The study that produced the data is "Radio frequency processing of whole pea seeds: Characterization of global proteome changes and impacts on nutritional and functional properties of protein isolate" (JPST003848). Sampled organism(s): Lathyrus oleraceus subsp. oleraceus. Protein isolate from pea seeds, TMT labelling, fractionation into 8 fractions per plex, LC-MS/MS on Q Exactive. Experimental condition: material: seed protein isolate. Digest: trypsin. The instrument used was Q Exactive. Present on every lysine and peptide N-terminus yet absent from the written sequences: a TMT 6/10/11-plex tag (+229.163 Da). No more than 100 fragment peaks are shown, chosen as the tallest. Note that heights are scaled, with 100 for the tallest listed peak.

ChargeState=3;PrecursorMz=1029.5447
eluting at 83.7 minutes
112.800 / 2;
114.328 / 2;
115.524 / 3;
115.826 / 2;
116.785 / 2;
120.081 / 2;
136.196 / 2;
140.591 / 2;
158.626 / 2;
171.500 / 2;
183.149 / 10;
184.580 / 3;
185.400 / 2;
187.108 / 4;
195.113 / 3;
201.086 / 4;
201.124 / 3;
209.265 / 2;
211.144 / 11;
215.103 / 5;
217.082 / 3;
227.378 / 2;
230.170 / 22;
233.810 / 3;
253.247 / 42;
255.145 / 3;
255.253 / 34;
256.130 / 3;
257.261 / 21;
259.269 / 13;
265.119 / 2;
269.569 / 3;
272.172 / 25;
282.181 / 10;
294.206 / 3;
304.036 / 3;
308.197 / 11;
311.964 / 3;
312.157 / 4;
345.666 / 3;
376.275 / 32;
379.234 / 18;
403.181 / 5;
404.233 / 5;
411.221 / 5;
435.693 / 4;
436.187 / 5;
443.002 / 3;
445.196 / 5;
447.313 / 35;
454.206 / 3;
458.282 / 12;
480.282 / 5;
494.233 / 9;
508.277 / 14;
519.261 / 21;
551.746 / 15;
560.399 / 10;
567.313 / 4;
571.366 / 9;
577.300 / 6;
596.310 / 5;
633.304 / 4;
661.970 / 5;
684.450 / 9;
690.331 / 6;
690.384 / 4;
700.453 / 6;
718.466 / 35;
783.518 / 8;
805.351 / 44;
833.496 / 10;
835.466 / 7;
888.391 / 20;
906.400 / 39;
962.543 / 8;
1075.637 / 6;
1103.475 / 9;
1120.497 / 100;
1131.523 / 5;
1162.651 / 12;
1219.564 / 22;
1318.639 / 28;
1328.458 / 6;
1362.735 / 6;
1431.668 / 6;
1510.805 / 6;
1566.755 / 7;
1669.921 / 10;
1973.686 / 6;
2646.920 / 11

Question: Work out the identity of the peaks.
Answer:
183.15 → internal PL-CO
187.11 → internal VD-CO
195.11 → internal PP
201.09 → internal AE
201.12 → internal TV
211.14 → internal PL
215.10 → internal VD
217.08 → internal DT
230.17 → tag ion
282.18 → internal PLA
308.20 → internal PPL
376.28 → y1
379.23 → internal PPLA
404.23 → b2
411.22 → internal PLAE
445.20 → internal SIED
447.31 → y2
508.28 → internal PPLAE
519.26 → b3
560.40 → y3
633.30 → b4
690.33 → b5
700.45 → y5-H2O
718.47 → y5
805.35 → b6
833.50 → y6
835.47 → y14++
888.39 → b7-H2O
906.40 → b7
962.54 → y7
1103.48 → b9-NH3
1120.50 → b9
1162.65 → y9
1219.56 → b10
1318.64 → b11
1362.74 → y11
1669.92 → y14

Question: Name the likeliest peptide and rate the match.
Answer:
  SSDNGDTVDVVVPPLAESIEDGTLAK 99%

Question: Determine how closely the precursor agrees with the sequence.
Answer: Since the calculated m/z is 1029.5430, the error works out to +1.6 ppm.

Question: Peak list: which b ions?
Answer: b2, b3, b4, b5, b6, b7, b9, b10 and b11.

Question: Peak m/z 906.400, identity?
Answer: The signal at m/z 906.400 corresponds to b7, namely the first 7 residues (SSDNGDT), charge 1+.

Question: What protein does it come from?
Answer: dihydrolipoyllysine-residue succinyltransferase (KIW84_020321, A0A9D4Y522, Pisum sativum), residues 83 to 108.